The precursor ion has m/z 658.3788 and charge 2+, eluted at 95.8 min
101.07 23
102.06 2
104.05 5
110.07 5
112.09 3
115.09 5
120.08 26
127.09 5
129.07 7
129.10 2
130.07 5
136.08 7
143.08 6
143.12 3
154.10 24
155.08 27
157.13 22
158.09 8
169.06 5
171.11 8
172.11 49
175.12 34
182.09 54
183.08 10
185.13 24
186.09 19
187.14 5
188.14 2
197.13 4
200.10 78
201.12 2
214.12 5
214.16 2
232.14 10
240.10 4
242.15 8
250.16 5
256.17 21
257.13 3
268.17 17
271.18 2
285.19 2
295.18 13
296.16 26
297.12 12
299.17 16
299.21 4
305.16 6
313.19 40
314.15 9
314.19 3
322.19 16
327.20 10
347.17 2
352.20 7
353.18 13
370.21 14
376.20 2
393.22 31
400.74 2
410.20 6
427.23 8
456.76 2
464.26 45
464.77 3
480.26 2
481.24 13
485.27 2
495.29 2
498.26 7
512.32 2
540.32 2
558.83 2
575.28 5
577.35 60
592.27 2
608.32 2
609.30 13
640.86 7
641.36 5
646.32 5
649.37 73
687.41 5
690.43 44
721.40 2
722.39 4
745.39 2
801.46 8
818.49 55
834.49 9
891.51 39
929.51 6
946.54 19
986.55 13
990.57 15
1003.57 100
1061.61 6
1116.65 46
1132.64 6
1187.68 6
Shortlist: {"QAIGQQILAAFR": "secure, 99%"}
Modifications: none; Elemental formula: C59H98N18O16; Calculated monoisotopic mass: 1314.7408 Da; Explained intensity: 79%; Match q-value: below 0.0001; Protein: ATP phosphoribosyltransferase regulatory subunit (Pden_1924, A1B3C4); Position in protein: 7-18; Taxon: Paracoccus denitrificans; Measured neutral mass: 1314.743 Da; Order not shown by the fragments: none
Marked peaks: 101.07 = a1, 112.09 = R-17 immonium, 115.09 = int AA-28, 120.08 = F immonium, 143.08 = int AA, 143.12 = int IG-28, 157.13 = int AI-28, 158.09 = y1-17, 171.11 = int IG, 172.11 = a2, 175.12 = y1, 182.09 = b2-18, 183.08 = b2-17, 185.13 = int AI, 186.09 = int GQ, 200.10 = b2, 214.16 = int QI-28, 242.15 = int QI, 256.17 = int LAA, 257.13 = int QQ, 285.19 = a3, 295.18 = b3-18, 296.16 = b3-17, 299.17 = int IGQ, 305.16 = y2-17, 313.19 = b3, 314.15 = int GQQ, 322.19 = y2, 352.20 = b4-18, 353.18 = b4-17, 370.21 = b4, 376.20 = y3-17, 393.22 = y3, 427.23 = int IGQQ, 464.26 = y4, 480.26 = b5-18, 481.24 = b5-17, 498.26 = b5, 558.83 = y10^2, 577.35 = y5, 608.32 = b6-18, 609.30 = b6-17, 649.37 = precursor-18^2, 690.43 = y6, 721.40 = b7-18, 722.39 = b7-17, 801.46 = y7-17, 818.49 = y7, 834.49 = b8-18, 929.51 = y8-17, 946.54 = y8, 986.55 = y9-17, 1003.57 = y9, 1116.65 = y10, 1187.68 = y11

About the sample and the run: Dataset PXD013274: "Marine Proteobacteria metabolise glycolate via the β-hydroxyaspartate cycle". The material is from Paracoccus denitrificans PD1222. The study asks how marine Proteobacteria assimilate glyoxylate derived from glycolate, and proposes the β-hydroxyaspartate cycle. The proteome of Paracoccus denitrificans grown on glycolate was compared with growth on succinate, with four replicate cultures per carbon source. The sample: strain: PD1222; material: cells; time: mid-exponential phase; extract: SDS lysate, tryptic peptides (SP3). Proteins were cut into peptides with trypsin. Spectra were acquired on Q Exactive.